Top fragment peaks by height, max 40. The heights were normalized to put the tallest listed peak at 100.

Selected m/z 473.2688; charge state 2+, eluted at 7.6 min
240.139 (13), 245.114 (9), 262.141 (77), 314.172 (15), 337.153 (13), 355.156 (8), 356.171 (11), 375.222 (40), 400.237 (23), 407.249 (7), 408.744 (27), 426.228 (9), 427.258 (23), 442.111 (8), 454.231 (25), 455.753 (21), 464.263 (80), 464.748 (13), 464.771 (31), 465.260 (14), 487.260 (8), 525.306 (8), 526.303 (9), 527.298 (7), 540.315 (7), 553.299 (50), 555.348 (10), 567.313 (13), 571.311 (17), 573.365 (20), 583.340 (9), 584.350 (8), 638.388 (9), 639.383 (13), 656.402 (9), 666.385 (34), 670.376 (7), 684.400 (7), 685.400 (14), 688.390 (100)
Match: EKDVVIKD, 0.99
Mods: none
Chemical formula: C41H72N10O15
Mass error: +5.5 ppm
Explained intensity: 73%
Backbone bonds with an ion: 5 of 7
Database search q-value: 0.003
Protein: Leucine-rich PPR motif-containing protein, mitochondrial (Lrpprc, Q6PB66)
Observed mass: 944.523 Da
Stretches of unproven order: K7-D8
Peak assignments:
240.139 13 b(2)-H2O
245.114 9 y(2)-NH3
262.141 77 y(2)
314.172 15 internal DVV
337.153 13 ?
355.156 8 b(3)-H2O
356.171 11 ?
375.222 40 y(3)
400.237 23 y(7)-NH3++
407.249 7 ?
408.744 27 y(7)++
426.228 9 ?
427.258 23 internal DVVI
442.111 8 ?
454.231 25 b(4)-H2O
455.753 21 ?
464.263 80 parent-H2O++
464.748 13 parent-NH3++
464.771 31 ?
465.260 14 ?
487.260 8 ?
525.306 8 ?
526.303 9 ?
527.298 7 ?
540.315 7 ?
553.299 50 b(5)-H2O
555.348 10 y(5)-H2O
567.313 13 ?
571.311 17 b(5)
573.365 20 y(5)
583.340 9 ?
584.350 8 ?
638.388 9 ?
639.383 13 ?
656.402 9 a(6)
666.385 34 b(6)-H2O
670.376 7 y(6)-H2O
684.400 7 b(6)
685.400 14 ?
688.390 100 y(6)

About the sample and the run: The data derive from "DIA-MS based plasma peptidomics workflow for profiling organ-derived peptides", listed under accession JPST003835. Species sampled: Mus musculus. Digestion enzyme: none used. The instrument used was timsTOF HT.